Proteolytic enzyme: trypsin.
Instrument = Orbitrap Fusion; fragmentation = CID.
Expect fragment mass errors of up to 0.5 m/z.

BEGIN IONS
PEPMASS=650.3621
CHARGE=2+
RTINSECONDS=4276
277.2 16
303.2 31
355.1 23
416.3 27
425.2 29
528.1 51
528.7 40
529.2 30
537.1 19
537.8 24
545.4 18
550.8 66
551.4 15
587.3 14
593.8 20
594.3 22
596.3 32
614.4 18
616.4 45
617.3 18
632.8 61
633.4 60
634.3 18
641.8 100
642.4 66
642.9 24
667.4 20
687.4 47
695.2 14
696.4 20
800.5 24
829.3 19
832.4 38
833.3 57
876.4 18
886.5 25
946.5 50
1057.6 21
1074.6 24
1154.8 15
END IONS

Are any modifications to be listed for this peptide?
No, none.

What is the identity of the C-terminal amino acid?
Lysine, written K.

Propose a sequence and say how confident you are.
1. LLQIHNGVFMK (0.98)

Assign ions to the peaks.
y7 = 832.4; b5 2+ = 303.2; y3 = 425.2; y9 2+ = 537.8; b3 = 355.1; y10 2+ = 593.8; b5-H2O = 587.3; y6 = 695.2

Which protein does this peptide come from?
60S ribosomal protein L7 (AB1Y20_013660, A0AB34IG56), residues 104 to 114.

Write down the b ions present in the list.
b3 and b5.